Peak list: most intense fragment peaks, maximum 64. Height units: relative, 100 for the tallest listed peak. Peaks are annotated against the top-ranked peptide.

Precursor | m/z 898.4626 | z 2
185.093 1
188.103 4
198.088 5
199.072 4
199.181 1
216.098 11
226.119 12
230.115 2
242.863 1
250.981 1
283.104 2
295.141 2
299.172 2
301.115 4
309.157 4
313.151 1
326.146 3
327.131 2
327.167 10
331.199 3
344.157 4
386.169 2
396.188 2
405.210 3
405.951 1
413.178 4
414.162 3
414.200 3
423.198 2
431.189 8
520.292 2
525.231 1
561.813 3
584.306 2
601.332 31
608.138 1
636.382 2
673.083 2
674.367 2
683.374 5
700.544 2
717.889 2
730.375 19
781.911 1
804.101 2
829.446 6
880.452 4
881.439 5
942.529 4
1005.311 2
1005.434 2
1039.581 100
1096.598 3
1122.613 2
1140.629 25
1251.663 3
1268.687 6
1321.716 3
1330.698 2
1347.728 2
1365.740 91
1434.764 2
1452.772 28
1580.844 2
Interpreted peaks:
405.210,y3 +TER
601.332,y5 +PV
730.375,y6 +E
829.446,y7 +V
942.529,y8 +L
1039.581,y9 +P
520.292,y9^2+
1140.629,y10 +T
1268.687,y11 +Q
1365.740,y12 +P
683.374,y12^2+
1452.772,y13 +S
1580.844,y14 +Q
216.098,b2 +NT
344.157,b3 +Q
431.189,b4 +S
584.306,y5-NH3
1122.613,y10-H2O
561.813,y10-H2O^2+
1251.663,y11-NH3
1347.728,y12-H2O
674.367,y12-H2O^2+
1434.764,y13-H2O
717.889,y13-H2O^2+
781.911,y14-H2O^2+
198.088,b2-H2O
199.072,b2-NH3
326.146,b3-H2O
327.131,b3-NH3
413.178,b4-H2O
414.162,b4-NH3
188.103,a2
185.093,int SP
226.119,int PQ
230.115,int TQ
295.141,int QSP-H2O
309.157,int PQT-H2O
313.151,int QSP
327.167,int PQT
414.200,int TQSP
Peptide call: NTQSPQTPLVEPVTER [0.99]
Modifications: none; Elemental formula: C76H126N22O28; Theoretical neutral mass: 1794.9112 Da; Error: -0.3 ppm; Matched intensity: 89%; Backbone bonds with an ion: 11 of 15; From protein: Pre-mRNA-splicing factor SNU114 (SNU114, P36048); Protein positions: 82-97; Protein's organism: Saccharomyces cerevisiae

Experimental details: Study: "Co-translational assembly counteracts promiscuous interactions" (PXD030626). Sample source (organism): Saccharomyces cerevisiae. Enzyme: trypsin. Instrument = Orbitrap Fusion Lumos. Fragment m/z values are singly charged equivalents where a charge could be assigned, and as recorded otherwise.